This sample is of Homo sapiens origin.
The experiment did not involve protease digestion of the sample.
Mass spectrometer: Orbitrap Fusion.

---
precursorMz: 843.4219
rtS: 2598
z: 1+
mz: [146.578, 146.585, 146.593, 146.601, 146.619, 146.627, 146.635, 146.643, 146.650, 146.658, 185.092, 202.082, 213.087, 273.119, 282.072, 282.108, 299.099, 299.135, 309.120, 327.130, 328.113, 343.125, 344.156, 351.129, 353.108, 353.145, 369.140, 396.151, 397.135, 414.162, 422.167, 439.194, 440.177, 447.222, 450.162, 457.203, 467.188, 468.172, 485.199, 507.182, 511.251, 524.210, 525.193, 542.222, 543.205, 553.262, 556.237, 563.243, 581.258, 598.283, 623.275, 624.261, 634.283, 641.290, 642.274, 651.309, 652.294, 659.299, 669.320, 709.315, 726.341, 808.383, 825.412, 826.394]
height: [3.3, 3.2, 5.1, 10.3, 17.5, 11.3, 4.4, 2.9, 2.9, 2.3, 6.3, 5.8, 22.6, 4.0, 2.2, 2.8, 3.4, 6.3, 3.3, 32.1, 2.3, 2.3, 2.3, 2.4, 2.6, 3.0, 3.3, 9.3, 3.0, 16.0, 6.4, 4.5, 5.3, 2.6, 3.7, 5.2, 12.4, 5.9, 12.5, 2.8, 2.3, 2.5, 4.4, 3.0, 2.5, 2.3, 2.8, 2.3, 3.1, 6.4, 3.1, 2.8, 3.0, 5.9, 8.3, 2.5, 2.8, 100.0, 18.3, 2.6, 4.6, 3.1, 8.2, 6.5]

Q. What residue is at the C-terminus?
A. Valine (V)

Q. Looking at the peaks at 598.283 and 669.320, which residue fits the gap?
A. The residue matching the gap of 71.037 is alanine (A), residue mass 71.037.

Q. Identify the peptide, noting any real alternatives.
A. ALPDNSAGV (confident)

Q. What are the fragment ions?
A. 273.119 (int. NSA) | 327.130 (int. PDN) | 414.162 (int. PDNS) | 447.222 (y5) | 485.199 (int. PDNSA) | 511.251 (b5) | 542.222 (int. PDNSAG) | 581.258 (b6-NH3) | 598.283 (b6) | 641.290 (y7-H2O) | 642.274 (y7-NH3) | 651.309 (b7-H2O) | 652.294 (b7-NH3) | 659.299 (y7) | 669.320 (b7) | 709.315 (b8-NH3) | 726.341 (b8) | 825.412 (prec-H2O) | 826.394 (prec-NH3)

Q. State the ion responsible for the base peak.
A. That's y7 at m/z 659.299, in other words the last 7 residues (PDNSAGV), charge 1+.